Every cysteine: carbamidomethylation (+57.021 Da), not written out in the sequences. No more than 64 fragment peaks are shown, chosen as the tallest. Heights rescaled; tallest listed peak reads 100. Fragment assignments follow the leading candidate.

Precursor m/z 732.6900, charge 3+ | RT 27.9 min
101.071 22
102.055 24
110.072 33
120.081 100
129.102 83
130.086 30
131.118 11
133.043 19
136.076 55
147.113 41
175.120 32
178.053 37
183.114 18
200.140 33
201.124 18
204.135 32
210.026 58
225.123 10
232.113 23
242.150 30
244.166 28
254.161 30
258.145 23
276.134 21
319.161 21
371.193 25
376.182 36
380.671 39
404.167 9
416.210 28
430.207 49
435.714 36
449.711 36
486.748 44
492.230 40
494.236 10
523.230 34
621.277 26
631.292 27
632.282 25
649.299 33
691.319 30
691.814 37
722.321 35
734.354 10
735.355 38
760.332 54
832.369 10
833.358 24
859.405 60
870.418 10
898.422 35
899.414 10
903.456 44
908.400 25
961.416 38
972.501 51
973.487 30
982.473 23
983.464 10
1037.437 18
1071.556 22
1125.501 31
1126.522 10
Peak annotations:
mz,ion
147.113,y1
492.230,y4
621.277,y5
722.321,y6
1125.501,y9
494.236,b4
631.292,b5
760.332,b6
380.671,b6 2+
859.405,b7
430.207,b7 2+
972.501,b8
486.748,b8 2+
1071.556,b9
129.102,y1-H2O
130.086,y1-NH3
258.145,y2-H2O
832.369,y7-H2O
833.358,y7-NH3
961.416,y8-NH3
200.140,a2
276.134,FQ internal
404.167,EHH internal
101.071,imm(Q)
102.055,imm(E)
110.072,imm(H)
120.081,imm(F)
Suggested sequence: NLEHHEVLVFQQTESEEK (very high, 99%)
Mods: none
Molecular formula: C95H146N26O34
Theoretical neutral mass: 2195.0495 Da
Explained intensity: 49%
Order not shown by the fragments: N1-H4, F10-Q12, S15-E17

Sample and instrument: The analysed material came from Homo sapiens. Sample details: material: ejaculated spermatozoa. Proteolytic enzyme: trypsin. Note that fragmentation was by HCD.